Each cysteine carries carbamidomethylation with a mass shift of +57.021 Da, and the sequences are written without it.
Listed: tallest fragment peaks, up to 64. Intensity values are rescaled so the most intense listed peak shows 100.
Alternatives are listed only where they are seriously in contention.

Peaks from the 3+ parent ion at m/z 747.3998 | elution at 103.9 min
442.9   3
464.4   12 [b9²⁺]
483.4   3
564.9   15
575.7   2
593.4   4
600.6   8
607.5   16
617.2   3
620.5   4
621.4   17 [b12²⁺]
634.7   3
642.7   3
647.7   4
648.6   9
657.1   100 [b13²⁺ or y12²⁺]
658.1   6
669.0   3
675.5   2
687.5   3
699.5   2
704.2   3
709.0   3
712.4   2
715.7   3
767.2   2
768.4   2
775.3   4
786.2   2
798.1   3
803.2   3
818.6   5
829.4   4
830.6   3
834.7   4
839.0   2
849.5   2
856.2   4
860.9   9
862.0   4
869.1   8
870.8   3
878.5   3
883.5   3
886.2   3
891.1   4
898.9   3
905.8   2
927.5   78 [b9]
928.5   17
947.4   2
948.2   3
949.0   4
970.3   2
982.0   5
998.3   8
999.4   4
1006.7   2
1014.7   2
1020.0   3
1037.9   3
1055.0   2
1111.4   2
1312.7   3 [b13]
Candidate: YSHLIGKGAAKDAAHM[+15.9949]LQANK, probability 35%

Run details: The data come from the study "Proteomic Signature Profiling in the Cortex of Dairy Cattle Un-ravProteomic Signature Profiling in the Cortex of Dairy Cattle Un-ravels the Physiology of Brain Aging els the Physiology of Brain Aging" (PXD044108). Organism(s): Bos taurus. Conditions of this sample: material: brain cortex; health: healthy; treatment: aged (16-24 years). Protein cleavage by trypsin. Instrument: LTQ Orbitrap (fragmentation by CID). MS2 resolution: low (0.5 m/z tolerance).